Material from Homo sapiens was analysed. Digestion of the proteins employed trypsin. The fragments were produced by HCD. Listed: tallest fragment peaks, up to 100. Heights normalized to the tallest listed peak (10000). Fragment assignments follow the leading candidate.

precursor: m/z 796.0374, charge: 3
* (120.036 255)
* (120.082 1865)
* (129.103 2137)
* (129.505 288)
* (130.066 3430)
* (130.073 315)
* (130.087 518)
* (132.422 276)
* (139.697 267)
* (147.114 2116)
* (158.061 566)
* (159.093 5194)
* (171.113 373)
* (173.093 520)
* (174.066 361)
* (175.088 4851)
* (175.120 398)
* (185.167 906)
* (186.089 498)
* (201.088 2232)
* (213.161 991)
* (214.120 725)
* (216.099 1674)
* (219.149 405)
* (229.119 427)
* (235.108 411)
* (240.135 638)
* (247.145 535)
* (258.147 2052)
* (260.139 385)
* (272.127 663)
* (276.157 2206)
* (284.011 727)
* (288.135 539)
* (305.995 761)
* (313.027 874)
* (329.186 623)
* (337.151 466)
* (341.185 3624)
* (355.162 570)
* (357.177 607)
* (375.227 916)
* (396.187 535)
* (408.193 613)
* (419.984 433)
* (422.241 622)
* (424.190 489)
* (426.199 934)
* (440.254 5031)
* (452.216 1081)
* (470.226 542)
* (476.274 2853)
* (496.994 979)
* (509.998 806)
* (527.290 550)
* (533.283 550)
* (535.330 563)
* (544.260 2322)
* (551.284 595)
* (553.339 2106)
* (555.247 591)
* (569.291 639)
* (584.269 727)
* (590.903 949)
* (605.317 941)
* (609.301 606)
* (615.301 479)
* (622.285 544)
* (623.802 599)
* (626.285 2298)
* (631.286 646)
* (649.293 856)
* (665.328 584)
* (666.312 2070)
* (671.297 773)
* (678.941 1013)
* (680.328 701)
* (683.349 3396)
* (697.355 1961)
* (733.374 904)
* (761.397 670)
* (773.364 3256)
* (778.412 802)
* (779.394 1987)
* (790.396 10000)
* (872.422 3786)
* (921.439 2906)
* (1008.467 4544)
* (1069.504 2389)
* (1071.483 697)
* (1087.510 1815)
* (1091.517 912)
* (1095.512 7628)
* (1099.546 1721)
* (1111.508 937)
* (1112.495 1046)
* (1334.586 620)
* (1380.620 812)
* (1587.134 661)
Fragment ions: Imm-F 120.082, y1-H2O 129.103, y2-NH3 2+ 130.066, y1-NH3 130.087, y1 147.114, Imm-W 159.093, internal AE-CO 173.093, internal GQ 186.089, internal AE 201.088, internal VN 214.120, internal NT 216.099, internal FV-CO 219.149, internal VE 229.119, internal FV 247.145, y2-H2O 258.147, internal TW-CO 260.139, internal AEA 272.127, y2 276.157, internal TW 288.135, internal KAE 329.186, b3-H2O 355.162, y3 375.227, b7 2+ 396.187, b4-H2O 426.199, y8-H2O 2+ 452.216, y4 476.274, b10-H2O 2+ 544.260, b5-H2O 555.247, y5 605.317, b6-H2O 626.285, y6 733.374, y7-NH3 773.364, y7 790.396, b8-H2O 872.422, y8 921.439, y9 1008.467, b10-H2O 1087.510, y10 1095.512, b20-H2O 2+ 1111.508
Candidate: Q[+0.9840]DKAEAFVNTWSSMGQETVEK
Confidence in the match: near certain
Modifications: deamidation on Q1 | Error: +4.6 ppm | Explained intensity: 56% | Bonds covered: 11 of 20 | Protein match: COMM domain-containing protein 10 (COMMD10, Q9Y6G5) | Position in protein: 103-123 | Organism: Homo sapiens | Order not shown by the fragments: Q1-F7, V8-W11